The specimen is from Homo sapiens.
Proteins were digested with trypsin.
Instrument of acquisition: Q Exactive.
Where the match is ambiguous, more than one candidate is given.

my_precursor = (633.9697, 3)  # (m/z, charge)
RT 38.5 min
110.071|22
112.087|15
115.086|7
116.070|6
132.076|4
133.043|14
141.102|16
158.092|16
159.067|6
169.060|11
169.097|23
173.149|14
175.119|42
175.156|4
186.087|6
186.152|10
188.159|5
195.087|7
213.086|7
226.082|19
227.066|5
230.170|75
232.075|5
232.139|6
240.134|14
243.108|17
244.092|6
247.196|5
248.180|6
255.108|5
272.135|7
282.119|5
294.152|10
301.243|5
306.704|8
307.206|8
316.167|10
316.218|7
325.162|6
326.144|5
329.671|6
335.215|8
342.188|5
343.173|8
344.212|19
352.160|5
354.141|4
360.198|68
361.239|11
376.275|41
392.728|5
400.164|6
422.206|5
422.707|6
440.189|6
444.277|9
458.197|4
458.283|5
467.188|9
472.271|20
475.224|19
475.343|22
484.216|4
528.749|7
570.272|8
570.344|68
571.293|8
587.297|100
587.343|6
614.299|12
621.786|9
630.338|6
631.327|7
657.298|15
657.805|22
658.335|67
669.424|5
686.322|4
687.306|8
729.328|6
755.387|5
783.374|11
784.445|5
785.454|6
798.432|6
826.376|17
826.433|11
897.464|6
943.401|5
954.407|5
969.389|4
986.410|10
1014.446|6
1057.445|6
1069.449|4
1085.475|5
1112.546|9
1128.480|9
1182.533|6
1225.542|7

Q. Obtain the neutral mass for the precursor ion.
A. 1898.887 Da, i.e. (m/z − 1.00728) × 3.

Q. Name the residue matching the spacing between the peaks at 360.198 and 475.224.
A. Spacing 115.026 -> aspartate (D), residue mass 115.027.

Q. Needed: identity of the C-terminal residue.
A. Arginine (R).

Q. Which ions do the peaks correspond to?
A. {"175.119": "y1", "232.139": "y2", "360.198": "y3", "475.224": "y4", "631.327": "y5", "316.167": "y5++", "422.206": "y7++", "621.786": "y11++", "657.298": "y12++", "344.212": "b1", "472.271": "b2", "587.297": "b3", "658.335": "b4", "755.387": "b5", "897.464": "b7", "158.092": "y1-NH3", "342.188": "y3-H2O", "343.173": "y3-NH3", "458.197": "y4-NH3", "614.299": "y5-NH3", "729.328": "y6-NH3", "826.376": "y7-NH3", "986.410": "y8-NH3", "1057.445": "y9-NH3", "1128.480": "y10-NH3", "1225.542": "y11-NH3", "570.272": "b3-NH3", "316.218": "a1", "444.277": "a2", "630.338": "a4", "141.102": "internal-AP-CO", "169.097": "internal-AP", "186.087": "internal-QG", "213.086": "internal-PD", "232.075": "internal-AC(cam)", "240.134": "internal-APA", "244.092": "internal-QD", "272.135": "internal-DR", "400.164": "internal-PAAC(cam)", "484.216": "internal-PDRD", "112.087": "immonium R-NH3", "133.043": "immonium C(cam)", "230.170": "intact tag", "657.805": "y12++ isotope"}

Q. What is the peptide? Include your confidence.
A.
  (tmt)-NQDAPAAC(cam)PDRDQGR, 99%